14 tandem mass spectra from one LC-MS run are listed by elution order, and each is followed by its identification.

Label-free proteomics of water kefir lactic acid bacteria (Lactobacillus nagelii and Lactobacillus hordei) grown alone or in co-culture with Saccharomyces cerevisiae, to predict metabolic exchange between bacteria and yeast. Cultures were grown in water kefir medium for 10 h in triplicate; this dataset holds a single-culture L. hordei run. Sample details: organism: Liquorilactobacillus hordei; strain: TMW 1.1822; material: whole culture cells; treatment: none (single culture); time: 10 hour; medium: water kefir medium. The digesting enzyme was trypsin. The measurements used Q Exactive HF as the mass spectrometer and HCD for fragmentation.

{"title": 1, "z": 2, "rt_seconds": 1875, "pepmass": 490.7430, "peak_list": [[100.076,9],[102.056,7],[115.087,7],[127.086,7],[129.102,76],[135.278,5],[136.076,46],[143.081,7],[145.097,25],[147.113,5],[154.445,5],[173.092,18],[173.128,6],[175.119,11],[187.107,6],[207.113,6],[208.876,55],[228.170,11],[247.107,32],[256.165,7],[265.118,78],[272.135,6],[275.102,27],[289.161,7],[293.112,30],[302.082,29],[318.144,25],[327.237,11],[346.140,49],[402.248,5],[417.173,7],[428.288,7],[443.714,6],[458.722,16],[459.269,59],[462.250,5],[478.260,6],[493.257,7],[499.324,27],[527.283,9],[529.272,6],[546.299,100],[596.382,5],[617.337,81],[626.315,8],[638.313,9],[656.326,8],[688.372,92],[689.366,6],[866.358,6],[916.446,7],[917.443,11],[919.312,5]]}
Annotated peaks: y1 = 175.119, y2 = 289.161, y3 = 402.248, y4 = 459.269, y5 = 546.299, y6 = 617.337, y7 = 688.372, b2 = 293.112, y2-NH3 = 272.135, y5-NH3 = 529.272, b2-H2O = 275.102, b3-H2O = 346.140, b4-H2O = 417.173, a1 = 102.056, a2 = 265.118, internal AA-CO = 115.087, internal AA = 143.081, Imm-Y = 136.076
Peptide: EYAASGINR
Estimated confidence: 99%
Calculated monoisotopic mass: 979.4723 Da; Bond coverage: 7 of 8; Organism: Liquorilactobacillus hordei; Residues whose order the peaks leave open: E1-Y2

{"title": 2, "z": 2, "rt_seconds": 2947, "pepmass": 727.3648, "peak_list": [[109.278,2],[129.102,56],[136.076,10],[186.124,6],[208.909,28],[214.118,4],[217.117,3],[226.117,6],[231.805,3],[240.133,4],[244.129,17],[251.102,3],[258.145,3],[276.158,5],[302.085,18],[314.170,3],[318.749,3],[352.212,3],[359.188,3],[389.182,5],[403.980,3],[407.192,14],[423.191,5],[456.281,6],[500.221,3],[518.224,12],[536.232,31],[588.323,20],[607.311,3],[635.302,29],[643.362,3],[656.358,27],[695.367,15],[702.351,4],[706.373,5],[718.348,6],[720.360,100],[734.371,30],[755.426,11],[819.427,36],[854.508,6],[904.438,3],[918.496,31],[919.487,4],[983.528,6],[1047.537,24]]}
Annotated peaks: y2 = 276.158, y3 = 423.191, y6 = 720.360, y7 = 819.427, y8 = 918.496, y9 = 1047.537, y10²⁺ = 588.323, b3 = 407.192, b4 = 536.232, b5 = 635.302, b6 = 734.371, y1-H2O = 129.102, y2-H2O = 258.145, y6-CH4SO = 656.358, y6-H2O = 702.351, y7-CH4SO = 755.426, b3-H2O = 389.182, b4-H2O = 518.224, a2 = 251.102, a5 = 607.311, a6 = 706.373, prec-CH4SO²⁺ = 695.367, internal DK = 244.129, internal KEVV = 456.281, Imm-Y = 136.076
Peptide: YDKEVVPSIM[+15.9949]EK
Estimated confidence: 99%
Calculated monoisotopic mass: 1452.7170 Da; Bond coverage: 7 of 11; Organism: Liquorilactobacillus hordei; Residues whose order the peaks leave open: Y1-D2, P7-I9, E11-K12

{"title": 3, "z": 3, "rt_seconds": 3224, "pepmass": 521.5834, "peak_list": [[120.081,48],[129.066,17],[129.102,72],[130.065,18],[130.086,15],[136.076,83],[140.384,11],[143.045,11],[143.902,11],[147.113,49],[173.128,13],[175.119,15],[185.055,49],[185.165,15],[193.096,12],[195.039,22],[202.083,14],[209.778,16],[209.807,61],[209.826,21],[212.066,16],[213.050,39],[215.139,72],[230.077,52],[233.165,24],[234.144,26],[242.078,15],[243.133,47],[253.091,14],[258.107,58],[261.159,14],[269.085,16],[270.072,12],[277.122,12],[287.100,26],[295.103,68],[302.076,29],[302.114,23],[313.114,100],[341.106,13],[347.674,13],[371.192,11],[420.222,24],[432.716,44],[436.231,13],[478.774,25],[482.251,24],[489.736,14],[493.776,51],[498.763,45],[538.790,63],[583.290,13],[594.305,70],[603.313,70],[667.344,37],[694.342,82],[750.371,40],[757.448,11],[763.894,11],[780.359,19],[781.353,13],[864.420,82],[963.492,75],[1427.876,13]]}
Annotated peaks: y1 = 147.113, y2 = 234.144, y3 = 420.222, y6 = 750.371, y7 = 864.420, y7²⁺ = 432.716, y8 = 963.492, y8²⁺ = 482.251, y9²⁺ = 538.790, y10²⁺ = 603.313, y12²⁺ = 667.344, b2 = 230.077, b3 = 287.100, y1-H2O = 129.102, y1-NH3 = 130.086, y10-H2O²⁺ = 594.305, b2-H2O = 212.066, b2-NH3 = 213.050, b3-H2O = 269.085, b3-NH3 = 270.072, b4-NH3 = 341.106, a2 = 202.083, internal GAE = 258.107, internal GAEI = 371.192
Peptide: DNGAEIVNSKDWSK
Estimated confidence: 90%
Calculated monoisotopic mass: 1561.7372 Da; Bond coverage: 10 of 13; Organism: Liquorilactobacillus hordei; Residues whose order the peaks leave open: D1-N2, S9-D11

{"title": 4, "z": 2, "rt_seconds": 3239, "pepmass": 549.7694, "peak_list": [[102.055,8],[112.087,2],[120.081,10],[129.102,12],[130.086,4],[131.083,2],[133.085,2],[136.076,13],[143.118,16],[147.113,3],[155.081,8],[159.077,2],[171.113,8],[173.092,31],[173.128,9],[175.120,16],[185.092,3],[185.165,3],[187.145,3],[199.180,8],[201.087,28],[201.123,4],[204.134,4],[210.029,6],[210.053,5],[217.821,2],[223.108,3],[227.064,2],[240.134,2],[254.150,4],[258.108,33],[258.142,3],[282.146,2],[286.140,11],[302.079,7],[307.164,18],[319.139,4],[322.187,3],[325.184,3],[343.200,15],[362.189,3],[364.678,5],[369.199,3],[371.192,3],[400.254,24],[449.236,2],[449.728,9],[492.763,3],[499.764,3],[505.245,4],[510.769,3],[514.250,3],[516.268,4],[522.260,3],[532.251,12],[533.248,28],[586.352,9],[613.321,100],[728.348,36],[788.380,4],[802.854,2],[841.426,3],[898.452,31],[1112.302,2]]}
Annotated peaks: y1 = 175.120, y3 = 369.199, y4 = 516.268, y5 = 613.321, y5²⁺ = 307.164, y6 = 728.348, y6²⁺ = 364.678, y7 = 841.426, y8 = 898.452, y8²⁺ = 449.728, y9²⁺ = 514.250, b2 = 201.087, b3 = 258.108, b4 = 371.192, y9-H2O²⁺ = 505.245, a2 = 173.092, a4 = 343.200, internal GI-CO = 143.118, internal GI = 171.113, internal GID = 286.140, Imm-E = 102.055, Imm-R-NH3 = 112.087, Imm-F = 120.081
Peptide: AEGIDPFGHR
Estimated confidence: 99%
Calculated monoisotopic mass: 1097.5254 Da; Bond coverage: 8 of 9; Organism: Liquorilactobacillus hordei; Residues whose order the peaks leave open: G8-H9

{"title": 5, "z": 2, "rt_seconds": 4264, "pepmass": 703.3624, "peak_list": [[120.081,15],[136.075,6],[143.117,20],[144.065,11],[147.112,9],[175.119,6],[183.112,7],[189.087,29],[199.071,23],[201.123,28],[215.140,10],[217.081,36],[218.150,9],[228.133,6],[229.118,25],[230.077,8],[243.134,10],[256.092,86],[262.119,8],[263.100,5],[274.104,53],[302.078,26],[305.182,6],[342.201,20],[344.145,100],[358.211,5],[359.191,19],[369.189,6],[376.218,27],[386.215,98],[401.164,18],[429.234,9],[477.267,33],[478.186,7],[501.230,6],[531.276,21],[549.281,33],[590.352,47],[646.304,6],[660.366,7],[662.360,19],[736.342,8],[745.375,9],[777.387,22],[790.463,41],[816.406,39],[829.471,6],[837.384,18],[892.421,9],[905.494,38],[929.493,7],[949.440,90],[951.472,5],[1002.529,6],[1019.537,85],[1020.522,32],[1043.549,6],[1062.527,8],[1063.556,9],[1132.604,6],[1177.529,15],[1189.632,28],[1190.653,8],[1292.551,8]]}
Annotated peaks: y1 = 147.112, y2 = 218.150, y4 = 376.218, y5 = 477.267, y6 = 590.352, y8 = 790.463, y9 = 905.494, y10 = 1019.537, y11 = 1132.604, y12 = 1189.632, b2 = 217.081, b3 = 274.104, b5 = 501.230, y2-NH3 = 201.123, y4-H2O = 358.211, y4-NH3 = 359.191, b2-H2O = 199.071, b3-H2O = 256.092, a2 = 189.087, internal LT = 215.140, internal LN = 228.133, internal ND = 230.077, internal DSIL = 429.234
Peptide: DTGLNDSILTGTAK
Estimated confidence: 99%
Calculated monoisotopic mass: 1404.7096 Da; Bond coverage: 10 of 13; Organism: Liquorilactobacillus hordei; Residues whose order the peaks leave open: D1-T2, S7-I8, G11-T12
Another precursor seems to contribute: SEFNIAVDPESAK, 2+, precursor 703.84. Ions: y3 = 305.182, y5 = 531.276, y6 = 646.304, y7 = 745.375, y8 = 816.406, y9 = 929.493

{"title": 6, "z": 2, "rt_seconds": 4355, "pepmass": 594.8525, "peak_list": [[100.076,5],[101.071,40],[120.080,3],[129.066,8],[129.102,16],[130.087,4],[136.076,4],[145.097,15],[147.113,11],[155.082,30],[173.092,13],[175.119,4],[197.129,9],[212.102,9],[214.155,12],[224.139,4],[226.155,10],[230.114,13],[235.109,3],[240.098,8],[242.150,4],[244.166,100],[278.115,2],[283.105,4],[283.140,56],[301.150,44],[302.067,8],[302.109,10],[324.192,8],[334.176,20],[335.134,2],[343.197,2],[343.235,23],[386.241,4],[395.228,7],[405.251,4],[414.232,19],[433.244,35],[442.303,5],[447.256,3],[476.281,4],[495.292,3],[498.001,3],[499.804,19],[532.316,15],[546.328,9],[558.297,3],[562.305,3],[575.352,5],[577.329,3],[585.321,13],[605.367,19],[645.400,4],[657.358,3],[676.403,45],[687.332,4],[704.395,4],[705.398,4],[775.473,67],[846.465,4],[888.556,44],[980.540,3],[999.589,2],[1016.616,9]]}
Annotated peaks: y1 = 147.113, y2 = 244.166, y3 = 343.235, y4 = 442.303, y5 = 605.367, y6 = 676.403, y7 = 775.473, y8 = 888.556, y9 = 1016.616, b2 = 173.092, b3 = 301.150, b4 = 414.232, b8 = 846.465, y1-H2O = 129.102, y1-NH3 = 130.087, y2-H2O = 226.155, y9-NH3 = 999.589, b2-H2O = 155.082, b3-H2O = 283.140, b5-H2O = 495.292, a2 = 145.097, a4 = 386.241, internal VP = 197.129, internal TQ-H2O = 212.102, internal QI-CO = 214.155, internal TQ = 230.114, internal AY = 235.109, internal QI = 242.150, internal VAY = 334.176, internal TQI = 343.197, internal VAYV = 433.244, Imm-Q = 101.071, Imm-Y = 136.076
Peptide: ATQIVAYVVPK
Estimated confidence: 99%
Calculated monoisotopic mass: 1187.6914 Da; Bond coverage: 9 of 10; Organism: Liquorilactobacillus hordei; Residues whose order the peaks leave open: A1-T2

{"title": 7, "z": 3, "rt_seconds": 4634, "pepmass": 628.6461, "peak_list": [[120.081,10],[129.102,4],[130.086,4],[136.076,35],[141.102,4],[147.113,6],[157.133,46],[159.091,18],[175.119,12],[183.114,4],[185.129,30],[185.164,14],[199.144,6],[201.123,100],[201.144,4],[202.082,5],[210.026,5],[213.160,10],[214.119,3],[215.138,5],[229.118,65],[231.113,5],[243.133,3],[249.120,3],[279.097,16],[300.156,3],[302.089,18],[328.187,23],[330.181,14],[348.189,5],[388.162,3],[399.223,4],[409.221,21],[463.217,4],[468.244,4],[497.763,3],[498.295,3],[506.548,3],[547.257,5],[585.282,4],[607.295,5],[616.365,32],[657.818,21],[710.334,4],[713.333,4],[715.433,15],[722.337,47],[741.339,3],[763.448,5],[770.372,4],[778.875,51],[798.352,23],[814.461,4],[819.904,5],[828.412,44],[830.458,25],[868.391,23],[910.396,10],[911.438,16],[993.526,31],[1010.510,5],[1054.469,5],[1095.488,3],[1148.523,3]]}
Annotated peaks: y1 = 175.119, y3 = 409.221, y10²⁺ = 607.295, y11²⁺ = 657.818, y12²⁺ = 722.337, y13²⁺ = 778.875, y14²⁺ = 828.412, b2 = 229.118, b3 = 328.187, y9-NH3 = 1095.488, y12-H2O²⁺ = 713.333, y13-NH3²⁺ = 770.372, y14-NH3²⁺ = 819.904, a2 = 201.123, internal IV-CO = 185.164, internal IV = 213.160, internal LE-CO = 215.138, internal LE = 243.133, Imm-F = 120.081
Peptide: DIVLETTGNRFNDFSR
Estimated confidence: 90%
Calculated monoisotopic mass: 1882.9173 Da; Bond coverage: 7 of 15; Organism: Liquorilactobacillus hordei; Residues whose order the peaks leave open: D1-I2, T7-D13, F14-S15

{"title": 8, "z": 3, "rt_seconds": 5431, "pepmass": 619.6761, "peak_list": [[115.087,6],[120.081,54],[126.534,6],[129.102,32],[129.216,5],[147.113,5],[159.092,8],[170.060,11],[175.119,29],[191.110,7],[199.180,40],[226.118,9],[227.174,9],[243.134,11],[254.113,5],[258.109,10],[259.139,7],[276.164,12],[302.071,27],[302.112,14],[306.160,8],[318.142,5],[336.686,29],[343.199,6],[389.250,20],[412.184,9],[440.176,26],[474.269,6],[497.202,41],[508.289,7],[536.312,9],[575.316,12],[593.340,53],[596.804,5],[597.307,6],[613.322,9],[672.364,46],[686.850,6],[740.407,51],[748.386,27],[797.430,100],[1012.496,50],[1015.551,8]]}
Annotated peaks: y1 = 175.119, y4 = 474.269, y5 = 575.316, y6 = 672.364, y6²⁺ = 336.686, y9 = 1015.551, y9²⁺ = 508.289, b3 = 258.109, b6 = 613.322, b11²⁺ = 593.340, b14-NH3²⁺ = 740.407, a2 = 115.087, Imm-F = 120.081
Peptide: AADLLEKTPVFPTLADR
Estimated confidence: 90%
Calculated monoisotopic mass: 1856.0044 Da; Bond coverage: 7 of 16; Organism: Liquorilactobacillus hordei; Residues whose order the peaks leave open: A1-D3, L4-E6, K7-T8, P9-F11, L14-D16

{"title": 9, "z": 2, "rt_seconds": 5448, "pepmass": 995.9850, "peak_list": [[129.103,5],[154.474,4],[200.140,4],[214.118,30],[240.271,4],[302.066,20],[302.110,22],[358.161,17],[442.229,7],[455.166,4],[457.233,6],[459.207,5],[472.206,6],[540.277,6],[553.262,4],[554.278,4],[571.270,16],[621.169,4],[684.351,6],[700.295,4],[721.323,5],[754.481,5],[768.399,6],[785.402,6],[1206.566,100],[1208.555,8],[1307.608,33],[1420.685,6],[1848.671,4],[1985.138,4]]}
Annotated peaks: y6 = 721.323, y11 = 1206.566, y12 = 1307.608, y13 = 1420.685, b2 = 214.118, b4 = 442.229, b5 = 571.270, b6 = 684.351, b7 = 785.402, y1-H2O = 129.103, b5-H2O = 553.262, internal IDE = 358.161, internal DELT = 459.207, internal NIDE = 472.206
Peptide: VNIDELTPSTSIQEAMDK
Estimated confidence: 90%
Calculated monoisotopic mass: 1989.9565 Da; Bond coverage: 6 of 17; Organism: Liquorilactobacillus hordei; Residues whose order the peaks leave open: V1-N2, I3-D4, P8-I12, Q13-K18

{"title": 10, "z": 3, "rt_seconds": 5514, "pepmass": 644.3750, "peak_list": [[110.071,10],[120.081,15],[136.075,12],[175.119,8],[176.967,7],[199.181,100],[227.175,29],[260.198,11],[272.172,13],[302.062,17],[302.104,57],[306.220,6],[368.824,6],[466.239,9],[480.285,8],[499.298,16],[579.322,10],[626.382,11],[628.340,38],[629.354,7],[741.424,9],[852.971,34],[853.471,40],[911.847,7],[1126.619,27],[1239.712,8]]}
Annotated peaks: y1 = 175.119, y2 = 272.172, y4 = 499.298, y5 = 628.340, y6 = 741.424, y11 = 1126.619, y12 = 1239.712, y17²⁺ = 852.971, b2 = 227.175, a2 = 199.181, Imm-H = 110.071, y17²⁺ isotope = 853.471
Peptide: IIAGISHITGGGLIENLPR
Estimated confidence: 90%
Calculated monoisotopic mass: 1930.1000 Da; Bond coverage: 8 of 18; Organism: Liquorilactobacillus hordei; Residues whose order the peaks leave open: A3-H7, T9-L13, N16-L17

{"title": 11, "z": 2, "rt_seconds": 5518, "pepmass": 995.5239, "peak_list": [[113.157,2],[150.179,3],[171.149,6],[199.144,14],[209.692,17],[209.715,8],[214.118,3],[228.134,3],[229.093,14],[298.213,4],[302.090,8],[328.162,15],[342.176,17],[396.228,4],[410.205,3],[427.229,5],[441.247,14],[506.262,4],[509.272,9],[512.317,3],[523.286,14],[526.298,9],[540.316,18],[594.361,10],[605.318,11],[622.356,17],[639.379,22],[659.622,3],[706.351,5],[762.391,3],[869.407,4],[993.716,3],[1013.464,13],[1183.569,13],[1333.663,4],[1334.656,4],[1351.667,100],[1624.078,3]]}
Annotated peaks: y6 = 706.351, y7 = 869.407, y9 = 1013.464, y11 = 1183.569, y13 = 1351.667, b2 = 199.144, b3 = 298.213, b5 = 526.298, b6 = 639.379, y13-H2O = 1333.663, y13-NH3 = 1334.656, b5-NH3 = 509.272, b6-NH3 = 622.356, a2 = 171.149, internal VN = 214.118, internal NL = 228.134, internal NN = 229.093, internal VNN = 328.162, internal NNL = 342.176, internal VVNN = 427.229, internal VNNL = 441.247
Peptide: VVVNNLPAGLGSYTGWNTK
Estimated confidence: 90%
Calculated monoisotopic mass: 1989.0320 Da; Bond coverage: 8 of 18; Organism: Liquorilactobacillus hordei; Residues whose order the peaks leave open: P7-A8, G9-L10, G11-S12, T14-K19

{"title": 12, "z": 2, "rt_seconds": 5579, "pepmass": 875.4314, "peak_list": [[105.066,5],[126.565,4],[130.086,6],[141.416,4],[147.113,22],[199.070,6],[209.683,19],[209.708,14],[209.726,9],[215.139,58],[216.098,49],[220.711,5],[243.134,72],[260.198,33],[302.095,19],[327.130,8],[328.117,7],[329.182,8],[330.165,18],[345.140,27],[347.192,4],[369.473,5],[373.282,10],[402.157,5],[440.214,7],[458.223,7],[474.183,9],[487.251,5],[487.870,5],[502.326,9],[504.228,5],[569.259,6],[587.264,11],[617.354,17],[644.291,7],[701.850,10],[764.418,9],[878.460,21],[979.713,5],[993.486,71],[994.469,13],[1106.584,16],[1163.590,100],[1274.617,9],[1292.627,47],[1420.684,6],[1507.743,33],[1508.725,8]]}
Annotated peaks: y1 = 147.113, y2 = 260.198, y3 = 373.282, y4 = 502.326, y5 = 617.354, y6 = 764.418, y7 = 878.460, y8 = 993.486, y9 = 1106.584, y10 = 1163.590, y11 = 1292.627, y12 = 1420.684, y13 = 1507.743, b2 = 243.134, b3 = 330.165, b4 = 458.223, b5 = 587.264, b6 = 644.291, y1-NH3 = 130.086, y11-H2O = 1274.617, y12-H2O²⁺ = 701.850, b4-H2O = 440.214, b5-H2O = 569.259, a2 = 215.139, internal SQ = 216.098, internal ESQ-H2O = 327.130, internal ESQ = 345.140, internal ESQE = 474.183
Peptide: IESQEGIDNFDEILK
Estimated confidence: 99%
Calculated monoisotopic mass: 1748.8469 Da; Bond coverage: 13 of 14; Organism: Liquorilactobacillus hordei; Residues whose order the peaks leave open: I1-E2

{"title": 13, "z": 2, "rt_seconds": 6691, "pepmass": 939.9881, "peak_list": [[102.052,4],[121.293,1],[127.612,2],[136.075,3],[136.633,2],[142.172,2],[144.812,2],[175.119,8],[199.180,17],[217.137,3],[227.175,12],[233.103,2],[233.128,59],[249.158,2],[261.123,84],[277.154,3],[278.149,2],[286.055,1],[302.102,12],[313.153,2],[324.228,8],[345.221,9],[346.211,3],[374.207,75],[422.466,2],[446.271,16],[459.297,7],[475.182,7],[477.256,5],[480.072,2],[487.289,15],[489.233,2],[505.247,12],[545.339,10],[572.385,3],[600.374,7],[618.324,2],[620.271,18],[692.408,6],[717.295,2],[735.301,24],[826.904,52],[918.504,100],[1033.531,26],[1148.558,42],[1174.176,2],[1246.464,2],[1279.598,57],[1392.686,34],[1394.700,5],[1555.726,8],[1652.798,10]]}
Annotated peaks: y1 = 175.119, y3 = 345.221, y4 = 446.271, y5 = 545.339, y6 = 692.408, y8 = 918.504, y9 = 1033.531, y10 = 1148.558, y11 = 1279.598, y12 = 1392.686, y14 = 1652.798, y14²⁺ = 826.904, b2 = 227.175, b3 = 324.228, b4 = 487.289, b5 = 600.374, a2 = 199.180, a4 = 459.297, internal PY-CO = 233.128, internal YL-CO = 249.158, internal PY = 261.123, internal YL = 277.154, internal LPY = 374.207, internal LMDD = 475.182, internal PYLM = 505.247, internal PYLMD = 620.271, internal PYLMDD = 735.301, Imm-Y = 136.075
Peptide: LLPYLMDDPEFVTAVR
Estimated confidence: 99%
Calculated monoisotopic mass: 1877.9597 Da; Bond coverage: 12 of 15; Organism: Liquorilactobacillus hordei; Residues whose order the peaks leave open: P9-E10, A14-V15

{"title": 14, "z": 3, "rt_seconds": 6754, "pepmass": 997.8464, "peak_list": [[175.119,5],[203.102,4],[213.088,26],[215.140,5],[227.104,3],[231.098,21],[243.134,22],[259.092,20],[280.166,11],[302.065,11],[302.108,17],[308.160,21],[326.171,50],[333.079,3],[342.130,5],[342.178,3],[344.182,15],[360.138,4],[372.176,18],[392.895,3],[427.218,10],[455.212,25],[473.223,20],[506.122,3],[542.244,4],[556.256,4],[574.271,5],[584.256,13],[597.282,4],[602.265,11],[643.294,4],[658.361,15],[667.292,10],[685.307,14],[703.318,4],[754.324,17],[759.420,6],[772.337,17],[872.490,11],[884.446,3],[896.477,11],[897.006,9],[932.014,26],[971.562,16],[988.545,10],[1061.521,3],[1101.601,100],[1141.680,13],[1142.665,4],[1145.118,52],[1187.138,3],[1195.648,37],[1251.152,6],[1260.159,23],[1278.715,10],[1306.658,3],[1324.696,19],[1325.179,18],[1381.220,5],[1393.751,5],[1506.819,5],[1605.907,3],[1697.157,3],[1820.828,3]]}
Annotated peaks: y1 = 175.119, y7 = 658.361, y8 = 759.420, y9 = 872.490, y10 = 971.562, y12 = 1141.680, y13 = 1278.715, y14 = 1393.751, y15 = 1506.819, y16 = 1605.907, y18²⁺ = 896.477, y19²⁺ = 932.014, y20²⁺ = 988.545, y22²⁺ = 1101.601, y23²⁺ = 1145.118, y24²⁺ = 1195.648, y25²⁺ = 1260.159, y26²⁺ = 1324.696, y27²⁺ = 1381.220, b2 = 231.098, b3 = 344.182, b4 = 473.223, b5 = 602.265, b6 = 703.318, y24-NH3²⁺ = 1187.138, y25-H2O²⁺ = 1251.152, b2-H2O = 213.088, b3-H2O = 326.171, b4-H2O = 455.212, b5-H2O = 584.256, b6-H2O = 685.307, b7-H2O = 772.337, a2 = 203.102, a5 = 574.271, internal TL = 215.140, internal PE = 227.104, internal LE = 243.134, internal EE = 259.092, internal EET-H2O = 342.130, internal EET = 360.138, internal LEE = 372.176, internal SPEI = 427.218
Peptide: ETLEETSPEIAADVIDHGIVLTGGGAQLR
Estimated confidence: 99%
Calculated monoisotopic mass: 2990.5197 Da; Bond coverage: 19 of 28; Residues whose order the peaks leave open: E1-T2, P8-E9, A12-D13, G18-I19, G23-L28